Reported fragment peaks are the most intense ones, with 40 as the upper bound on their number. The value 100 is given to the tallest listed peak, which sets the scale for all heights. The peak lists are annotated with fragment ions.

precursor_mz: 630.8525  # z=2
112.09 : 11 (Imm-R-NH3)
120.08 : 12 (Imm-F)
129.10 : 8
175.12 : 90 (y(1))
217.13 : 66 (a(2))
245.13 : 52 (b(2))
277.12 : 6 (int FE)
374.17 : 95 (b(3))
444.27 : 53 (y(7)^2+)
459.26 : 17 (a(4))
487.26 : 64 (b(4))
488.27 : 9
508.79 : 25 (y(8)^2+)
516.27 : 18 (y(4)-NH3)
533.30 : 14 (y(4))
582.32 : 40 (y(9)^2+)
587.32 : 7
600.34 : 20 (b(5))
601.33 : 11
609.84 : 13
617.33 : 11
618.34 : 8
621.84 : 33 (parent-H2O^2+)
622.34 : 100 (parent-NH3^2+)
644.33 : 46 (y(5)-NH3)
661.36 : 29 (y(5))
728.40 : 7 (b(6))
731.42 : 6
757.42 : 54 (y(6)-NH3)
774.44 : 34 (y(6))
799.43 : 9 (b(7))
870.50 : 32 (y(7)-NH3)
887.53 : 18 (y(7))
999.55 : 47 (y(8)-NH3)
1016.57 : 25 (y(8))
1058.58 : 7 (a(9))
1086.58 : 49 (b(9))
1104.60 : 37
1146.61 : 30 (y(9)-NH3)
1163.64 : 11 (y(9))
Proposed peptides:
* PFEIIQAMRR - 99%
Calculated monoisotopic mass: 1259.6809 Da
Mass error: +7.6 ppm
Backbone bonds with an ion: 8 of 9
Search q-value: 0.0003
Measured neutral mass: 1259.690 Da
Residues whose order the peaks leave open: M8-R9

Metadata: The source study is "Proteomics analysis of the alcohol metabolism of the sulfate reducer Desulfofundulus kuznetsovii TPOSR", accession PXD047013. The specimen is from Desulfofundulus sp. TPOSR. Sample details: strain: TPOSR (DSM 110707); genome: GCF_011393055.1; material: cells; treatment: lactate (20 mM) as electron donor; time: mid-exponential phase. Digestion: trypsin. Instrument and fragmentation method: Orbitrap Exploris 480, HCD.